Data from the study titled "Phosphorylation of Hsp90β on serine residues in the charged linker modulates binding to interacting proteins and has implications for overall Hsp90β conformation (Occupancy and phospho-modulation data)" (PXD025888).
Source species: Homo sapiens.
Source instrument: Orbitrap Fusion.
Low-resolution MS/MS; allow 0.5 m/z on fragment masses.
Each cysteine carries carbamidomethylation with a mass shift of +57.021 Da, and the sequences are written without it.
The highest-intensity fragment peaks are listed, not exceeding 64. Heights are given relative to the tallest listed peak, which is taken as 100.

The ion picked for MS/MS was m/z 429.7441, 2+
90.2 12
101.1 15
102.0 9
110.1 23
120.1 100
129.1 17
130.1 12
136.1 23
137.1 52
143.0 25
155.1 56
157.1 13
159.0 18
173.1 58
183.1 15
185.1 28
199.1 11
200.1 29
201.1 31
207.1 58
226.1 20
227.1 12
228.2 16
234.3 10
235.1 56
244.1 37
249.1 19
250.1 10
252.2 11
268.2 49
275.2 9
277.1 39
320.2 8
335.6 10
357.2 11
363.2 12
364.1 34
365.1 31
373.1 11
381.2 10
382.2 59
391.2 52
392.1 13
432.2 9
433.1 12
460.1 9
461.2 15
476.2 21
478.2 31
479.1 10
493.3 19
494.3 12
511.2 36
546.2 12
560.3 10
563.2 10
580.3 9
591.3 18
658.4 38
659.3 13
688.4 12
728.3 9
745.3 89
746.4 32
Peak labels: 120.1 -> imm(F); 137.1 -> y1-H2O; 155.1 -> y1; 173.1 -> a2; 183.1 -> b2-H2O; 201.1 -> b2; 268.2 -> y2; 320.2 -> a3; 373.1 -> y6^2+; 382.2 -> y3; 493.3 -> y4-H2O; 511.2 -> y4; 591.3 -> b5; 658.4 -> y5; 659.3 -> y5 isotope; 745.3 -> y6; 746.4 -> y6 isotope
First choice: ISFENLK(+8.01)
How sure: 0.99
Mods: a heavy SILAC label on K7
Molecular formula: C33[13C]6H63N7[15N]2O12
Monoisotopic mass: 857.4738 Da
Source protein: Cullin-5 (CUL5, Q93034)
Position in protein: 614-620
Observed mass: 857.474 Da
Residues whose order the peaks leave open: none